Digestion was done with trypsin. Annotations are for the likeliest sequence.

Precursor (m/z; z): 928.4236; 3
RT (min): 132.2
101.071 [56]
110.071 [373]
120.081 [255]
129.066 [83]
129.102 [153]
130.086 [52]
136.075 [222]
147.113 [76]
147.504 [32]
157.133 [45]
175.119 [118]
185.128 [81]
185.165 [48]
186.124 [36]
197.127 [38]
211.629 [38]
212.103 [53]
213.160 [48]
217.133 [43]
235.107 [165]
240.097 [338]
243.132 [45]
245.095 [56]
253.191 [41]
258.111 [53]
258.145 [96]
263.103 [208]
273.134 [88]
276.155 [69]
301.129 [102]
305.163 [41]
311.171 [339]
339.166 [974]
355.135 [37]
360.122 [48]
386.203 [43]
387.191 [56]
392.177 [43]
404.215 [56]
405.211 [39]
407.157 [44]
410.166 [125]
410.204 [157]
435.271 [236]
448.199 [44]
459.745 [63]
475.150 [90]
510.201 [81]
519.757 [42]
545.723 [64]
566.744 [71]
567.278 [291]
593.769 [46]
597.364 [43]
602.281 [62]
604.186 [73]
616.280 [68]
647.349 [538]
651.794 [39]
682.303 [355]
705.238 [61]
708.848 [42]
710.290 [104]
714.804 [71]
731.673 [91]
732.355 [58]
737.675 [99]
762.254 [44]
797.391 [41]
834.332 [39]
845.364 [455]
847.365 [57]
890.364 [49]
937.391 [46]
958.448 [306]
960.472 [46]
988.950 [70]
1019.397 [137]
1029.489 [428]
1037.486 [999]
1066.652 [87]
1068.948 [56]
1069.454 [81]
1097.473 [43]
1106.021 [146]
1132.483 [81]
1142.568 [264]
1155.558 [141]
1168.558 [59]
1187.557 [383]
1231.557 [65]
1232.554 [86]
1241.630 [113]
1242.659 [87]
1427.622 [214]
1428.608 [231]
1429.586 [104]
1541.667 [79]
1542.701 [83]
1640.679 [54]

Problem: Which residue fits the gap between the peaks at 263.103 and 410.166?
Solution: The separation is 147.063, consistent with phenylalanine (F) at residue mass 147.068.

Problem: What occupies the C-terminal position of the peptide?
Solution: Arginine (R).

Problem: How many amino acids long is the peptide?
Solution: Peptide length = 21 residues.

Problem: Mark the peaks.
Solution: 175.119 (y(1) +R), 435.271 (y(3) +IF), 647.349 (y(5) +PD), 459.745 (y(7)++ +RD), 988.950 (y(15)++), 1037.486 (y(16)++ +P), 1106.021 (y(17)++ +H), 1187.557 (y(18)++ +Y), 263.103 (b(2) +DF), 410.166 (b(3) +F), 710.290 (b(5) +YH), 1068.948 (b(16)++), 1231.557 (b(19)++ +PDI), 305.163 (y(2)-NH3), 245.095 (b(2)-H2O), 235.107 (a(2)), 682.303 (a(5)), 448.199 (FYH internal), 101.071 (imm(Q)), 110.071 (imm(H)), 120.081 (imm(F)), 136.075 (imm(Y)), 1069.454 (b(16)++ 13C)

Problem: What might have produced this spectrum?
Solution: DFFYHPETQQYFFDRDPDIFR (99%)